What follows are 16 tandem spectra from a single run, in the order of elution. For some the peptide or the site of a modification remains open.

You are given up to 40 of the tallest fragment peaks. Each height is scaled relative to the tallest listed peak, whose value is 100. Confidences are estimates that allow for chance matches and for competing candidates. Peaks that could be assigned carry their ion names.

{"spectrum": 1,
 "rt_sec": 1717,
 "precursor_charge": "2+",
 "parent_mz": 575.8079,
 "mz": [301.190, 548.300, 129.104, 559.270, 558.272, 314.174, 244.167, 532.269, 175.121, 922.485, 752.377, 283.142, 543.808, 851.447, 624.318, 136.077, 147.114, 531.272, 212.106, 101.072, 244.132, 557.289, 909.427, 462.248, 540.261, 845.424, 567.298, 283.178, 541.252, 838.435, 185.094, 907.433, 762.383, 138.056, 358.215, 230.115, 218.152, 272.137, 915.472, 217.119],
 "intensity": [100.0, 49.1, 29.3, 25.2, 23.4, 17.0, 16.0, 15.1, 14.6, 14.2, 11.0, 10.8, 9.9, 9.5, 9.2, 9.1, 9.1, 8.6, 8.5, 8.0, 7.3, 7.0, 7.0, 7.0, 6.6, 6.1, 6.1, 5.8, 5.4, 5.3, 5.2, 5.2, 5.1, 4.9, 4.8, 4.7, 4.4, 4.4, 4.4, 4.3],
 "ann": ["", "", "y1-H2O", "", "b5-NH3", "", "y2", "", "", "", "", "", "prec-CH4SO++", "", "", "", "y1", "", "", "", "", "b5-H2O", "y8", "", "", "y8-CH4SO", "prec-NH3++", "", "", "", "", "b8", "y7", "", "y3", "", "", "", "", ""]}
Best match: KIM(+15.99)GEFANPK - fairly high, 90%
Calculated monoisotopic mass: 1149.5852 Da
Mass error: +13.9 ppm

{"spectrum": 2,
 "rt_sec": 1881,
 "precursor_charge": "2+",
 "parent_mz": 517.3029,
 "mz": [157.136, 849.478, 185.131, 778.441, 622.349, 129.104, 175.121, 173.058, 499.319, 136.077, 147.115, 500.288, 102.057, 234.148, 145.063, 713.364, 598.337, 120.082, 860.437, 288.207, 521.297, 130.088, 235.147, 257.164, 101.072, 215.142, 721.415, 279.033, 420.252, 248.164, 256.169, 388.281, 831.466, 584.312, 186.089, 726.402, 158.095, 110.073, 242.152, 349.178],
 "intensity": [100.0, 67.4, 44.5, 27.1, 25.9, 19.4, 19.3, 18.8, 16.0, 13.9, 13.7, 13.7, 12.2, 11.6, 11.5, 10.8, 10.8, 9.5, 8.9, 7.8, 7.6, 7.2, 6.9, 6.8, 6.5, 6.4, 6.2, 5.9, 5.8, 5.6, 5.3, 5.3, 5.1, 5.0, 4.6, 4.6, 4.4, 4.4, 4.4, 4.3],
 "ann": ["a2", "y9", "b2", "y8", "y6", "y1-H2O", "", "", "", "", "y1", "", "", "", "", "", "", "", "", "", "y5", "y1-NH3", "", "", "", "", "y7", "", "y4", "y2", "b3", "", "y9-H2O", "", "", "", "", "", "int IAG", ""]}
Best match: AIAGVTTTATK - high, 99%
Calculated monoisotopic mass: 1032.5815 Da
Mass error: +9.4 ppm

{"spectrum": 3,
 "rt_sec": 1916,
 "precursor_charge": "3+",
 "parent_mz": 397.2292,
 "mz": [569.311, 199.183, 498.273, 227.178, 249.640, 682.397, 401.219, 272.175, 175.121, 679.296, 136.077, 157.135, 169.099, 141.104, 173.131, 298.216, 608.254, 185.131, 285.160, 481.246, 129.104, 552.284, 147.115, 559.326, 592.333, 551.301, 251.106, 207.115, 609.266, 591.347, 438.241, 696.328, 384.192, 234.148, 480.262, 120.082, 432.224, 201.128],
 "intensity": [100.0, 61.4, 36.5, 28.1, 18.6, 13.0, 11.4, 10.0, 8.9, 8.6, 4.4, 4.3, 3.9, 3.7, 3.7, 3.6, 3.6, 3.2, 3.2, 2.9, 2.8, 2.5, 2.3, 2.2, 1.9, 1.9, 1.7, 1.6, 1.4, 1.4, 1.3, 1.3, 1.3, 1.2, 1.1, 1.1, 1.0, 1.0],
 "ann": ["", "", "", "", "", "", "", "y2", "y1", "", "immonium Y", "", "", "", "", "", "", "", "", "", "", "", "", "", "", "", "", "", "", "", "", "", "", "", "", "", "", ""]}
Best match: KIVYTPTDPR - low, 60%; something unlisted - low, 40%

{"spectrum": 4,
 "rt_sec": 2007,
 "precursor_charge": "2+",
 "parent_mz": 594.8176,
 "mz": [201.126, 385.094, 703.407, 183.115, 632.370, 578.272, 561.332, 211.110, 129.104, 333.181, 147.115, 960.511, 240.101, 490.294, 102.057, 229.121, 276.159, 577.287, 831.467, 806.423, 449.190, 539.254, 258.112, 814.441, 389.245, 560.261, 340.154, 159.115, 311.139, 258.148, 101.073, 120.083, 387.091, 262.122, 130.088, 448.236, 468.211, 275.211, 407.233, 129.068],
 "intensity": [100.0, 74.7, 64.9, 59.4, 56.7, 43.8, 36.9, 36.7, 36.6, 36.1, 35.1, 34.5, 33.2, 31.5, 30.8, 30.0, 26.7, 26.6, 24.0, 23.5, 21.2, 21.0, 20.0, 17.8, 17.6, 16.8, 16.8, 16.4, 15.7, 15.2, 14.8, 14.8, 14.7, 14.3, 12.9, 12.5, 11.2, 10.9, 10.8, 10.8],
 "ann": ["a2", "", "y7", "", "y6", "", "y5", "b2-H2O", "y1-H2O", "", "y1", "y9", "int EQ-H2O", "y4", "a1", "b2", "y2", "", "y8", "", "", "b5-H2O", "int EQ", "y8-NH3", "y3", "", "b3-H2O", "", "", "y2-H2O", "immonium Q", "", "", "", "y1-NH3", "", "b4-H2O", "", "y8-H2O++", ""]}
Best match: EVEQAAATLEK - high, 99%
Calculated monoisotopic mass: 1187.6034 Da
Mass error: +14.5 ppm

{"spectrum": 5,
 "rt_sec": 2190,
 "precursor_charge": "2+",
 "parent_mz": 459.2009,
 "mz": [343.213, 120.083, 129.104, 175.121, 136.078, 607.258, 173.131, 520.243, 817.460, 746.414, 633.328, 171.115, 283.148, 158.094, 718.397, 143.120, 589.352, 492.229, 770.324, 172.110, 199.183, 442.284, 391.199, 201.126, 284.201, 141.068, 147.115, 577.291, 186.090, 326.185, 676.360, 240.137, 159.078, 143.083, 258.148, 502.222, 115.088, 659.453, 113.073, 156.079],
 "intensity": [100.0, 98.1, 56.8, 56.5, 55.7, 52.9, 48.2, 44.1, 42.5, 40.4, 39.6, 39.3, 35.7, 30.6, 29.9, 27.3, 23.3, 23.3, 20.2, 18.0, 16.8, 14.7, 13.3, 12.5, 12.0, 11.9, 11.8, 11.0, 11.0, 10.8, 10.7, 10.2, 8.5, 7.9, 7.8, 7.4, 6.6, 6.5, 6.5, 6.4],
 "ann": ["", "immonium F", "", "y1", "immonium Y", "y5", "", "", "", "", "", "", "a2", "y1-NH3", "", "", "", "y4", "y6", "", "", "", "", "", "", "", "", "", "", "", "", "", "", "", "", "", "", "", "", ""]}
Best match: FYDMADR - fairly high, 95%
Calculated monoisotopic mass: 916.3749 Da
Mass error: +13.4 ppm

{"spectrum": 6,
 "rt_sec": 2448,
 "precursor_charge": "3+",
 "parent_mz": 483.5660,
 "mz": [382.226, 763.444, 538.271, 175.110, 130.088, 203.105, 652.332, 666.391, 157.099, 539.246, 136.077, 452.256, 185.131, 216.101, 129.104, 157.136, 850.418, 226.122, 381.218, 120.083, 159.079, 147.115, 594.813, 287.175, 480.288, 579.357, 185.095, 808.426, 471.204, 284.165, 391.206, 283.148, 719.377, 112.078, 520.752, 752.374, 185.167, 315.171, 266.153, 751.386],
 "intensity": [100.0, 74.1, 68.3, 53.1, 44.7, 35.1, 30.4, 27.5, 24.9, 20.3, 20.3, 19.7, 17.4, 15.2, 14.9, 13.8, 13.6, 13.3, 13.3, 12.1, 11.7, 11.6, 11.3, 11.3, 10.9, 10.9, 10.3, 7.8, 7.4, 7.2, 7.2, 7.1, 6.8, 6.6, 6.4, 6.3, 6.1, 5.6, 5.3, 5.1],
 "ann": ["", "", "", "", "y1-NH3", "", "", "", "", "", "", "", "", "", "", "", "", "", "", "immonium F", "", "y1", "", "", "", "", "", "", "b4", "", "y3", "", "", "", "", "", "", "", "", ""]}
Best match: HAFDLQSMQPM(+15.99)K - medium, 75%; HAFDLQSM(+15.99)QPMK - very low, 10%

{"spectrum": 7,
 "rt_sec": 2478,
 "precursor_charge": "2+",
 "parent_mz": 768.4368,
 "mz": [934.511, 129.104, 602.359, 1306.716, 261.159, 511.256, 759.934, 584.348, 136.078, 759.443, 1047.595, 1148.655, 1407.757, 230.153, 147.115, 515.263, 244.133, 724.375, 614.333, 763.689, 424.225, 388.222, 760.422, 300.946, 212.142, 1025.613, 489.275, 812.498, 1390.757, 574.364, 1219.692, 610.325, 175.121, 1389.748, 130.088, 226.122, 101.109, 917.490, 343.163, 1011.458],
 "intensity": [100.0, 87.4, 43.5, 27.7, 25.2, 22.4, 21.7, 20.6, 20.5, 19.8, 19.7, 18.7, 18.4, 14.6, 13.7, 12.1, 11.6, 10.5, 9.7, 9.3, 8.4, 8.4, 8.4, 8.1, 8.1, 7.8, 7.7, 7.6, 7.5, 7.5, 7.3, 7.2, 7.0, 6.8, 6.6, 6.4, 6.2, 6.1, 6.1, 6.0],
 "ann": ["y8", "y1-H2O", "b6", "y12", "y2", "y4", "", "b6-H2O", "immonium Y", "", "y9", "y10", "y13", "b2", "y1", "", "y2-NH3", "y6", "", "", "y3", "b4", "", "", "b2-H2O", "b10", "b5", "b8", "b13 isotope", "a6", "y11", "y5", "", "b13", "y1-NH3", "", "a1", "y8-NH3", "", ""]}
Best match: KTSATLPINVSYNK - high, 99%
Calculated monoisotopic mass: 1534.8355 Da
Mass error: +15.3 ppm

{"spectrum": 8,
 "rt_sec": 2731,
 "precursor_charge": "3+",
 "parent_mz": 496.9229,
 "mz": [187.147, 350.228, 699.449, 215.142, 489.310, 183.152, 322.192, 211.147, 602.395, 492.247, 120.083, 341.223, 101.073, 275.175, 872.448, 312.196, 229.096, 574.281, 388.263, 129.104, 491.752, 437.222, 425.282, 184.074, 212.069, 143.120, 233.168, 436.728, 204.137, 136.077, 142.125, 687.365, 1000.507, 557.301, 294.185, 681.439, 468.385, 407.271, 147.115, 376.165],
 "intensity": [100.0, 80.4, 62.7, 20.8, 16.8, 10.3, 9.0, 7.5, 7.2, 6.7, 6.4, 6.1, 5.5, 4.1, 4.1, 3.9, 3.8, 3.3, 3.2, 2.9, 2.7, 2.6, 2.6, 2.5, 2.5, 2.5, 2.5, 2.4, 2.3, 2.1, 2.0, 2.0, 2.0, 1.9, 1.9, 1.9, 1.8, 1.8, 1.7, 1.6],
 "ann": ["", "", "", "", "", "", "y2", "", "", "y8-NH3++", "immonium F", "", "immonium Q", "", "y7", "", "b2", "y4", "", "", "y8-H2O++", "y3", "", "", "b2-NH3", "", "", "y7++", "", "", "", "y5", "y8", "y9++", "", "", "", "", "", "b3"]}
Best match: NNFIQGQLHDFR - fairly high, 90%
Calculated monoisotopic mass: 1487.7270 Da
Mass error: +13.4 ppm

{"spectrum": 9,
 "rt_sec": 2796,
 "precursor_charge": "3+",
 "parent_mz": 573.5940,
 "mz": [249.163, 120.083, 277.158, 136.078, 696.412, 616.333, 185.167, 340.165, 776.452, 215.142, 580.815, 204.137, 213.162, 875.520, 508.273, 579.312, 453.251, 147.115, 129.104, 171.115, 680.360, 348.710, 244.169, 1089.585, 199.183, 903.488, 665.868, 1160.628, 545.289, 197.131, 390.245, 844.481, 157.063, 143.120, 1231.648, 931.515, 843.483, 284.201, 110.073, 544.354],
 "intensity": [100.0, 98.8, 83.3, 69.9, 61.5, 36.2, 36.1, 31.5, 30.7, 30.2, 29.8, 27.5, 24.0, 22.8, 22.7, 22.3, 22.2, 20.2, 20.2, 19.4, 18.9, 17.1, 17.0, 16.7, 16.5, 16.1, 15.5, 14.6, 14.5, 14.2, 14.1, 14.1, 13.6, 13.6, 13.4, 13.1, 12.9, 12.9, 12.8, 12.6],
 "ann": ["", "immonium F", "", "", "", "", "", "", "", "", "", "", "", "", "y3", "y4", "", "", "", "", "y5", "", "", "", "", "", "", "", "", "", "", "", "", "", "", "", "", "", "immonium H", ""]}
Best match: SDPTHDAEDATAFWR - low, 60%; something unlisted - low, 40%

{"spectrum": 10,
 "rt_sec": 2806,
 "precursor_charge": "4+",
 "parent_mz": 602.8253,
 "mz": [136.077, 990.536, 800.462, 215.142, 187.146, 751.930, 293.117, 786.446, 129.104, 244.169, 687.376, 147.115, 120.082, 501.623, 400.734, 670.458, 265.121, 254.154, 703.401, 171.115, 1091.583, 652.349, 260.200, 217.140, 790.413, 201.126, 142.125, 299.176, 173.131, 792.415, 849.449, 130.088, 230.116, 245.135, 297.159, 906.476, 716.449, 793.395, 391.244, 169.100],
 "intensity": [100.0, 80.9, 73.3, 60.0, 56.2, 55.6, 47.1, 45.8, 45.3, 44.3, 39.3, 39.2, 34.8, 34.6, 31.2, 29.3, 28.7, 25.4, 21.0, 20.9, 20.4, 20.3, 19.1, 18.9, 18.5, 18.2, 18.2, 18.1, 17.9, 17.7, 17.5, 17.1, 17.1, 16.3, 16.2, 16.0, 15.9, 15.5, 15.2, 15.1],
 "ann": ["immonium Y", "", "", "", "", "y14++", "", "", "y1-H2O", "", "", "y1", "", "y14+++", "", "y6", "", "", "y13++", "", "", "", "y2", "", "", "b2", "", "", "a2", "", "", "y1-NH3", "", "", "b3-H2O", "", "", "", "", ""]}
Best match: LSNEPTYTPAEGNLNHPLTVIK - fairly high, 90%
Calculated monoisotopic mass: 2407.2383 Da
Mass error: +14.0 ppm

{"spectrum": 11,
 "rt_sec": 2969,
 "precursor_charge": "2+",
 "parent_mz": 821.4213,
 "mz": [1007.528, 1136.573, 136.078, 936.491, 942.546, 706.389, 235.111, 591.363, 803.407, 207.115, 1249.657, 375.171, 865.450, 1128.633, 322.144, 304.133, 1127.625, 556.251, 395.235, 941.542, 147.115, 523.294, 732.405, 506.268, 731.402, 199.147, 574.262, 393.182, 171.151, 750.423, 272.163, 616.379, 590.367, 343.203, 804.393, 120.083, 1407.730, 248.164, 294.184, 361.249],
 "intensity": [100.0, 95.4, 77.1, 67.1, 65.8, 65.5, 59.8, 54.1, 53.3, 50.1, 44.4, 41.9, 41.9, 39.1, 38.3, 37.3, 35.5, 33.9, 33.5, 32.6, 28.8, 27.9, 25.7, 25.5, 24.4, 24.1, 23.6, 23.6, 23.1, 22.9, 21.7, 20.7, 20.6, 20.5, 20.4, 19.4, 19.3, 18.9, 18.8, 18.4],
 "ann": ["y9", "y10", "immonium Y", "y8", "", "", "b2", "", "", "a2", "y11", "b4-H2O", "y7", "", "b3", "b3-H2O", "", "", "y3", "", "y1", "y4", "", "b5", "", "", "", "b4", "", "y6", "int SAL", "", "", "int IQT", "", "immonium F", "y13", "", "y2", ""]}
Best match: YASALEAADNIQTFK - high, 99%
Calculated monoisotopic mass: 1640.8046 Da
Mass error: +14.3 ppm

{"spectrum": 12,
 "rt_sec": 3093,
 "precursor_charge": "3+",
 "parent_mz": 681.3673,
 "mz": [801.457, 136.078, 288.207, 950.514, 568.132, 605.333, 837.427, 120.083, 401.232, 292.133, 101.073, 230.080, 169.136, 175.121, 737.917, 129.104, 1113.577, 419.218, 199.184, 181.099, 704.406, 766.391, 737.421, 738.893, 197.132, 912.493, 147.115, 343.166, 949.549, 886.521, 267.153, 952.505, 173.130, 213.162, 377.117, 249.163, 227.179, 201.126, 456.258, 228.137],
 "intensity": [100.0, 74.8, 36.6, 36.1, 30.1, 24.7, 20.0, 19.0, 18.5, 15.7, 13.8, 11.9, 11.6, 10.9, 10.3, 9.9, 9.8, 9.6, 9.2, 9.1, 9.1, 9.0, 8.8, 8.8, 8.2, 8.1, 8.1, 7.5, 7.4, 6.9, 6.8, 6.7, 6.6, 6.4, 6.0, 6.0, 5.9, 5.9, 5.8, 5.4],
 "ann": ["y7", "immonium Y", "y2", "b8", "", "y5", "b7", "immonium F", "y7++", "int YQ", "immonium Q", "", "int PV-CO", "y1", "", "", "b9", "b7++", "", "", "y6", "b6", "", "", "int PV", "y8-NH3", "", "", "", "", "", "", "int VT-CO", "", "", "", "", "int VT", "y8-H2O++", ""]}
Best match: KTFEM(+15.99)IALYQPVTTDLR - high, 99%
Calculated monoisotopic mass: 2041.0554 Da
Mass error: +12.1 ppm

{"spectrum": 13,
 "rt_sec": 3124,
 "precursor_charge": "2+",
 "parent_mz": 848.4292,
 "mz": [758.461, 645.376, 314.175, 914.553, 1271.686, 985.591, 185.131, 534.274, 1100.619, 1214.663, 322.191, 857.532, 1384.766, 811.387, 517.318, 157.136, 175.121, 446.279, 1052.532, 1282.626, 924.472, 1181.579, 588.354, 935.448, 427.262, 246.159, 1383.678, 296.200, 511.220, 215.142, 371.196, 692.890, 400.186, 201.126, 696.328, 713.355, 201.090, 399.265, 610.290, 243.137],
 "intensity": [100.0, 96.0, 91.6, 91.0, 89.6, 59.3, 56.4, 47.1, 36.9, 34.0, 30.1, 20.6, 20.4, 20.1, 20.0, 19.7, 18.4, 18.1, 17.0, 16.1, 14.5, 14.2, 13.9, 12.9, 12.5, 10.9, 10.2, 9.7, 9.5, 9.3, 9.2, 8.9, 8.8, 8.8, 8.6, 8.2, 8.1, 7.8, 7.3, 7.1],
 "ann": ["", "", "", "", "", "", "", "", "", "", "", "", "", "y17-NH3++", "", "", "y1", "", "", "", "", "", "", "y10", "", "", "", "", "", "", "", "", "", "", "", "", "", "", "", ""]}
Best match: GVAAAFMLGAAGAQM(+15.99)GTR - low, 45%; GVAAAFM(+15.99)LGAAGAQMGTR - very low, 15%; something unlisted - low, 40%

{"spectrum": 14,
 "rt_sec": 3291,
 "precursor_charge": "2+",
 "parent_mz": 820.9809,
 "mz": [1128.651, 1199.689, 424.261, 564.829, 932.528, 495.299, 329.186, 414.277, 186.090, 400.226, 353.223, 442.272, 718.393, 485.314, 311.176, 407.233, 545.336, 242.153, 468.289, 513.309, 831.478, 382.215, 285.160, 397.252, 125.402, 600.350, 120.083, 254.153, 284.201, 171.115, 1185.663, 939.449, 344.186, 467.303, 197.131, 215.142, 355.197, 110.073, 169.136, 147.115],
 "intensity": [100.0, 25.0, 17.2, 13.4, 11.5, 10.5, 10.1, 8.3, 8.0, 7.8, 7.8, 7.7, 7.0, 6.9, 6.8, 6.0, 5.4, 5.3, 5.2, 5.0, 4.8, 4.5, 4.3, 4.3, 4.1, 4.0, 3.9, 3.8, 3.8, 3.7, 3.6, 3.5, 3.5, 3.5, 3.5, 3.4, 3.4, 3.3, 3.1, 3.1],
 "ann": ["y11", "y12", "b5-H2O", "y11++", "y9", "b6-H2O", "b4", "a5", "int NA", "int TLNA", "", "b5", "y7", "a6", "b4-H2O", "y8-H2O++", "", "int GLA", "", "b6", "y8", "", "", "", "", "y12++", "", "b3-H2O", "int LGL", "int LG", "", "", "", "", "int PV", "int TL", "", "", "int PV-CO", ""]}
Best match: ASLGLAPVTLNASLSAR - fairly high, 90%
Calculated monoisotopic mass: 1639.9257 Da
Mass error: +13.1 ppm

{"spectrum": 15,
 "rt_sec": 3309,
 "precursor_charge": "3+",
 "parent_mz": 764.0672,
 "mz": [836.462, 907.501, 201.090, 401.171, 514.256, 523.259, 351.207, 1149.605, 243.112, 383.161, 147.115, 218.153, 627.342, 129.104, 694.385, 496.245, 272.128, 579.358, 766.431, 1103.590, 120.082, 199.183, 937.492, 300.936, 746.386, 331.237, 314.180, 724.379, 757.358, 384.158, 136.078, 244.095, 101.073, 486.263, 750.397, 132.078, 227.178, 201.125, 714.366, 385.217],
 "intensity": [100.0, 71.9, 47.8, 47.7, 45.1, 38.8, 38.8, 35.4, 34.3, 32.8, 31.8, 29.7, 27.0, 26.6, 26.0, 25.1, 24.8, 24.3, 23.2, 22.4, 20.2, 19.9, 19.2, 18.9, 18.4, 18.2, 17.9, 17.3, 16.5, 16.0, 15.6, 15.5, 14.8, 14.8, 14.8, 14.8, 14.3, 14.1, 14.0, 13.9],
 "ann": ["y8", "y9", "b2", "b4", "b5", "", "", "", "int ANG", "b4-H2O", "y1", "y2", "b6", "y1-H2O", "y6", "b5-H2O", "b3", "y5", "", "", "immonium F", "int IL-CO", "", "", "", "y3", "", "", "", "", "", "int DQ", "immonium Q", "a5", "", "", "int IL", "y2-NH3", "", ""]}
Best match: EAAEILSANGAIDQAAADTFIAK - fairly high, 95%
Calculated monoisotopic mass: 2289.1489 Da
Mass error: +13.5 ppm

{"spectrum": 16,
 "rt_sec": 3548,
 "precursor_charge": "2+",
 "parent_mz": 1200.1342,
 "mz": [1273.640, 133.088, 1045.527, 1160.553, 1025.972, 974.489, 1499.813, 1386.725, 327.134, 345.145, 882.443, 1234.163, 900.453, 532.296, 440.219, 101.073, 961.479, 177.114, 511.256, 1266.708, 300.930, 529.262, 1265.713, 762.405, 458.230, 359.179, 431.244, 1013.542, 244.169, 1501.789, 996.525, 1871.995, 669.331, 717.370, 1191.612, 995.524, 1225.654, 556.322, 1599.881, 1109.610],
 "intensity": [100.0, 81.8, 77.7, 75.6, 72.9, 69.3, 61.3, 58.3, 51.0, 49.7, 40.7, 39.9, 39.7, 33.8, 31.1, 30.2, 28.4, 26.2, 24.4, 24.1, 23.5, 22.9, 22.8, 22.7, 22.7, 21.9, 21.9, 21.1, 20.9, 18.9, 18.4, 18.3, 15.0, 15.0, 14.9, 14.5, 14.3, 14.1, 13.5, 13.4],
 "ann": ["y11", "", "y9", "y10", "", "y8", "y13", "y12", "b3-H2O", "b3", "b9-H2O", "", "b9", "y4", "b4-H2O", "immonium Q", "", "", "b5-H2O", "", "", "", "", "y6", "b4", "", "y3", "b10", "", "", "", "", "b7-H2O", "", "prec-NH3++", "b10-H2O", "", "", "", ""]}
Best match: ESQLAGTNVLIIDAPDMVTHFK - high, 99%
Calculated monoisotopic mass: 2398.2202 Da
Mass error: +14.0 ppm

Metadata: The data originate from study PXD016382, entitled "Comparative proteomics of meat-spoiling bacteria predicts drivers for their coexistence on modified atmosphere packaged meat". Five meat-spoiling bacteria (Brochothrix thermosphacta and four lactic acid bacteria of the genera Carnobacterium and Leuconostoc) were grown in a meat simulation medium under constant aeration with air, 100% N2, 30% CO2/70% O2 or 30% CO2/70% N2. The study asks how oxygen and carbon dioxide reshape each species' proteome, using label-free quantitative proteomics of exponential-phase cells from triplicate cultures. Sample conditions: material: bacterial cells; medium: meat simulation medium; time: exponential growth phase. Proteolysis was carried out with trypsin. Acquisition details: instrument Q Exactive HF-X, fragmentation HCD.